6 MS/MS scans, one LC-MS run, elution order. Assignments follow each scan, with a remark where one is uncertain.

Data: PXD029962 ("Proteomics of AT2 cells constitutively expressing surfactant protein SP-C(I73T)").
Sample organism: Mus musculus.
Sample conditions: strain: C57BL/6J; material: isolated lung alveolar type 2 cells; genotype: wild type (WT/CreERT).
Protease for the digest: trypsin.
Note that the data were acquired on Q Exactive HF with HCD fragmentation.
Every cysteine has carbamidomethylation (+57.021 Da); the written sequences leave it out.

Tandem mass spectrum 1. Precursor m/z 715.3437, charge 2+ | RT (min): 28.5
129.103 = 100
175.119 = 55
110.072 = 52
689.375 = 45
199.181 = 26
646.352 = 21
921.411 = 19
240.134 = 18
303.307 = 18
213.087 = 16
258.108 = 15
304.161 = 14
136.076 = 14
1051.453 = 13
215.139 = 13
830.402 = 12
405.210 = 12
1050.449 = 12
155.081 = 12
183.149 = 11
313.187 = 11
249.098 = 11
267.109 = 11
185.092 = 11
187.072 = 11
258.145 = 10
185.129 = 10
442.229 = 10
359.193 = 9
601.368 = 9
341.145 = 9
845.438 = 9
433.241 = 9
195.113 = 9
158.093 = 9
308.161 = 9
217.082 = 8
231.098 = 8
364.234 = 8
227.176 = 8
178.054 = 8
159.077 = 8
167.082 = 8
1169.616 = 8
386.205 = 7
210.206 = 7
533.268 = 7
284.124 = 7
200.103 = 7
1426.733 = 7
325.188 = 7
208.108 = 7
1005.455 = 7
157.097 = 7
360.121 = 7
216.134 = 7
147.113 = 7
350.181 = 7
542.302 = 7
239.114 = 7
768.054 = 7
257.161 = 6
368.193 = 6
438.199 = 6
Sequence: no peptide assigned

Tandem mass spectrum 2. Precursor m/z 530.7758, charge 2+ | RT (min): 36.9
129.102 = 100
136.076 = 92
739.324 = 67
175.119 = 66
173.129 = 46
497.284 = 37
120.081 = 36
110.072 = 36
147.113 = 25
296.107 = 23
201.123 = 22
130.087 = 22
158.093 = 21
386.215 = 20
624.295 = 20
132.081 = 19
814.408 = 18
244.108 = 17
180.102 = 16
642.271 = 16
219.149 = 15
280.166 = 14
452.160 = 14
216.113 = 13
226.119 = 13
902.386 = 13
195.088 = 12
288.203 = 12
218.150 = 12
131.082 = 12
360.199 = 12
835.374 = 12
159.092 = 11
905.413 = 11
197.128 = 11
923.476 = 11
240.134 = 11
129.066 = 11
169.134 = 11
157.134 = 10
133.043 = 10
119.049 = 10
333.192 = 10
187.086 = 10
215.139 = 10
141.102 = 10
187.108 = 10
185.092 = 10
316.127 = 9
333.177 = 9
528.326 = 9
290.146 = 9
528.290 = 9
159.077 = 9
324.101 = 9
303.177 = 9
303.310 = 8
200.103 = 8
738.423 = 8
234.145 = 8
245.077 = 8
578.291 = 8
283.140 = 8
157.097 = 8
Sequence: unidentified

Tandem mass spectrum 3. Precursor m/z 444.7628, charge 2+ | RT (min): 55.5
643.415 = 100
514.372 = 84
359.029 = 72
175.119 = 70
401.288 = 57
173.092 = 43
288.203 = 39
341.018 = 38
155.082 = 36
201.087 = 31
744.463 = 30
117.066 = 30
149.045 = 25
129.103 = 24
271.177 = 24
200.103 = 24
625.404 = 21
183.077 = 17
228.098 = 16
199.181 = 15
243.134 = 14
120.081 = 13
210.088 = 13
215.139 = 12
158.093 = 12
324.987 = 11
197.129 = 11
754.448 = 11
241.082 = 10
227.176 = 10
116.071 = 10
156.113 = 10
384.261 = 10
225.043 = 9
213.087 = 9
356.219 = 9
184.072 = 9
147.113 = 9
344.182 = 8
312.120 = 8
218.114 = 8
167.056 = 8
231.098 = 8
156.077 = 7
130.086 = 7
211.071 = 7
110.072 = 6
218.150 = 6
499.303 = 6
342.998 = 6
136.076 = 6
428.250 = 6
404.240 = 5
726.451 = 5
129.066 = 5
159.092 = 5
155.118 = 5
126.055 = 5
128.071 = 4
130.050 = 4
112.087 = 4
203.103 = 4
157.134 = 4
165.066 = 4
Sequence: unknown

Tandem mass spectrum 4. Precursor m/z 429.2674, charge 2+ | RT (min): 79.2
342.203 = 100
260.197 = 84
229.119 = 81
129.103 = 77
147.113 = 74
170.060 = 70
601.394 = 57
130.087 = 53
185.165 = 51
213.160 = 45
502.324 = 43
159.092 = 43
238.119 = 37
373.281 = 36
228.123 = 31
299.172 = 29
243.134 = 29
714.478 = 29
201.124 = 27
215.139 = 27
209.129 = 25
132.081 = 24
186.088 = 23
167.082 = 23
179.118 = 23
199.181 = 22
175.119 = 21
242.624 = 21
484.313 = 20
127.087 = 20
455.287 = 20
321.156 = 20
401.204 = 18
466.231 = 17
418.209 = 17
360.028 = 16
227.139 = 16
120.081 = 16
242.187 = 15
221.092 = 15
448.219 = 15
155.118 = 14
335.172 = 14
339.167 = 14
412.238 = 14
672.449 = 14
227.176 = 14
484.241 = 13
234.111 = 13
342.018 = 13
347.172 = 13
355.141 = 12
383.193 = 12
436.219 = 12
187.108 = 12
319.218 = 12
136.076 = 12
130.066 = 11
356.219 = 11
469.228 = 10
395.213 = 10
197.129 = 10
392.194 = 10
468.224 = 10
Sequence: QARELIK (35%); alternatively QGASILIR (10%)
More than one peptide fits the precursor and some of the fragments.
Peak labels for the leading candidate: 129.103 is y1-H2O | 130.087 is y1-NH3 | 147.113 is y1 | 242.187 is y2-H2O | 260.197 is y2 | 373.281 is y3 | 468.224 is b4-NH3 | 484.313 is y4-H2O | 502.324 is y4

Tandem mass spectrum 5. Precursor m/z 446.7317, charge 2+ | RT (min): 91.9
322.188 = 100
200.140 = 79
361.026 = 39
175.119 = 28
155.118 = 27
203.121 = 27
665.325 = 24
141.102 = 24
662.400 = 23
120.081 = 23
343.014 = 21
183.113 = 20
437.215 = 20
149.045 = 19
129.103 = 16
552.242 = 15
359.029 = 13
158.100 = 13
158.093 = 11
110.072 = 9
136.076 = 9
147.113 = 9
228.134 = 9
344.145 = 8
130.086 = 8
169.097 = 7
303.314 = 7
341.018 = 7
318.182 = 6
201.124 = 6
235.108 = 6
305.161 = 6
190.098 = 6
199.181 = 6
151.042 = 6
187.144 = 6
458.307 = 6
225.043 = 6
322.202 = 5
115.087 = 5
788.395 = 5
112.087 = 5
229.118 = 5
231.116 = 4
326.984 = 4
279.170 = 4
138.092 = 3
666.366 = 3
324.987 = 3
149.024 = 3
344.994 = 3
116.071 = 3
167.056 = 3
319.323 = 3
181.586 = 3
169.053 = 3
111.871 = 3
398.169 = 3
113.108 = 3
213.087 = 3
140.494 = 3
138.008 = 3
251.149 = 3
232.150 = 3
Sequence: NILDDFR (85%)
Mods: none
Error: +4.3 ppm
Bond coverage: 5 of 6
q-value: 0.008
Peak labels: 112.087 is R-NH3 immonium | 120.081 is F immonium | 158.093 is y1-NH3 | 175.119 is y1 | 200.140 is a2 | 201.124 is internal LD-CO | 228.134 is b2 | 229.118 is internal LD | 305.161 is y2-NH3 | 322.188 is y2 | 344.145 is internal LDD | 437.215 is y3 | 552.242 is y4 | 665.325 is y5

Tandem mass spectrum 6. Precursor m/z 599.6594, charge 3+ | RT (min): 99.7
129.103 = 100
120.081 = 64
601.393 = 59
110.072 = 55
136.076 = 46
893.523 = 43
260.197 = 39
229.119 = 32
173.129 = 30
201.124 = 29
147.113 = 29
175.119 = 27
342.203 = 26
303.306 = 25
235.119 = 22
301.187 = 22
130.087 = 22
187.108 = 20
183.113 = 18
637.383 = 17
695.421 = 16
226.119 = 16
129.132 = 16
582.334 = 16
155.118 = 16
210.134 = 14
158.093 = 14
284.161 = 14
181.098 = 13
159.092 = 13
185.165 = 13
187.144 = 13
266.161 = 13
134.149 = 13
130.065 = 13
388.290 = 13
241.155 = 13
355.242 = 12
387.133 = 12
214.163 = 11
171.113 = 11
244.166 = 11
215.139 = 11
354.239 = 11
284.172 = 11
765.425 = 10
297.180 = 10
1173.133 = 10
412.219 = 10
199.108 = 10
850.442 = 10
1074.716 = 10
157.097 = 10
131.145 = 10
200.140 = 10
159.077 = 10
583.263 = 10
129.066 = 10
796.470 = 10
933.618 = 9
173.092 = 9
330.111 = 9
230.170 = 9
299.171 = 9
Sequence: LSTVDMTGVPTLANLHK (90%)
Mods: none
Error: +3.4 ppm
Bond coverage: 7 of 16
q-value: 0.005
Peak labels: 110.072 is H immonium | 129.103 is y1-H2O | 130.087 is y1-NH3 | 147.113 is y1 | 173.129 is a2 | 183.113 is b2-H2O | 201.124 is b2 | 266.161 is y2-H2O | 284.161 is b3-H2O | 284.172 is y2 | 299.171 is internal LAN | 582.334 is y5 | 695.421 is y6 | 796.470 is y7 | 893.523 is y8